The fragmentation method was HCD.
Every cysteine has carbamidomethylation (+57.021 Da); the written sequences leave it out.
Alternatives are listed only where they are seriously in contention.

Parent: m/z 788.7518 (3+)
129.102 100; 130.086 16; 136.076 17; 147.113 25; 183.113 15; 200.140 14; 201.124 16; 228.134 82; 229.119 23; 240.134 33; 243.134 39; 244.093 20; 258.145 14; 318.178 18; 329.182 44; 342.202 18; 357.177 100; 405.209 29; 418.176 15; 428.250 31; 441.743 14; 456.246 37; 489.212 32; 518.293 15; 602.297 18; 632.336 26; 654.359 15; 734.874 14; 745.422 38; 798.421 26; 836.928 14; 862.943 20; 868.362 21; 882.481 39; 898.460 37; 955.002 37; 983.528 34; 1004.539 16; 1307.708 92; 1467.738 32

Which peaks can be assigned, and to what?
y1 +K 147.11, y3 +GN 318.18, y4 +S 405.21, y5 +L 518.29, y6 +N 632.34, y7 +L 745.42, y8 +H 882.48, y8++ 441.74, y9 +T 983.53, y12 +PNL 1307.71, y12++ 654.36, y13 +C 1467.74, y14++ +K 798.42, y15++ +E 862.94, y16++ +A 898.46, y17++ +L 955.00, y18++ +V 1004.54, b3 +GGL 228.13, b4 +E 357.18, b5 +V 456.25, y1-H2O 129.10, y1-NH3 130.09, a3 200.14, a4 329.18, a5 428.25, internal-LS-H2O 183.11, internal-LS 201.12, internal-EV 229.12, internal-EK-H2O 240.13, internal-LE 243.13, internal-EK 258.15, internal-LEV 342.20, internal-EKC 418.18, internal-AEKC 489.21

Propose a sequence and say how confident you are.
GGLEVLAEKCPNLTHLNLSGNK - confident